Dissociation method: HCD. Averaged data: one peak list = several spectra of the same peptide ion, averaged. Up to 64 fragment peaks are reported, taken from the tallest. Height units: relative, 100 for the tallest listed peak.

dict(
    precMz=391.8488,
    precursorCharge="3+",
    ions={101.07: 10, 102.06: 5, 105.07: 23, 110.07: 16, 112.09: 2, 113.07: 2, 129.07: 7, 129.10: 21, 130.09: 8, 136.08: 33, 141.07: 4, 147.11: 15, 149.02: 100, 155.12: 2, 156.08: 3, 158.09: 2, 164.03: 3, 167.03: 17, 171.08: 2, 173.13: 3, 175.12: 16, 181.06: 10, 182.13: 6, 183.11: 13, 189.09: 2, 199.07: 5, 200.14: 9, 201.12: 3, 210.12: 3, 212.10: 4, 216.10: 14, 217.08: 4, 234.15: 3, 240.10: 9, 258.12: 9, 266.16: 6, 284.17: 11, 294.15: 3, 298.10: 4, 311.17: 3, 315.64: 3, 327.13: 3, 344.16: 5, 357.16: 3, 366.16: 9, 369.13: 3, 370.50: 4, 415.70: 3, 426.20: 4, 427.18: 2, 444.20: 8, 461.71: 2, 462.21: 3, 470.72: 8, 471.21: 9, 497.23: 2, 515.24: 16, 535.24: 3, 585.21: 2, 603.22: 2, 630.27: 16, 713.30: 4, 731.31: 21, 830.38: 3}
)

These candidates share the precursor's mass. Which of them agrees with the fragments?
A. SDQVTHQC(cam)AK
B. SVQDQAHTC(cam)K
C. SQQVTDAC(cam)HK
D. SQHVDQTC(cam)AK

Selected: C, SQQVTDAC(cam)HK. Matching b and y ions: 1 for A, 1 for B, 13 for C and 2 for D.

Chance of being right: 0.99
Fragment annotation: 129.10 = y(1)-H2O | 731.31 = y(6) | 110.07 = imm(H) | 630.27 = y(5) | 515.24 = y(4) | 147.11 = y(1) | 216.10 = b(2) | 284.17 = y(2) | 101.07 = imm(Q) | 258.12 = y(4)^2 | 366.16 = y(6)^2 | 471.21 = y(8)-NH3^2 | 470.72 = y(8)-H2O^2 | 130.09 = y(1)-NH3 | 444.20 = y(3) | 266.16 = y(2)-H2O | 199.07 = b(2)-NH3 | 344.16 = b(3) | 426.20 = b(4)-NH3 | 713.30 = b(7)-NH3 | 327.13 = b(3)-NH3 | 315.64 = y(5)^2 | 357.16 = y(6)-H2O^2 | 830.38 = y(7) | 415.70 = y(7)^2 | 535.24 = y(9)-NH3^2 | 369.13 = internal AC(cam)H | 497.23 = y(4)-H2O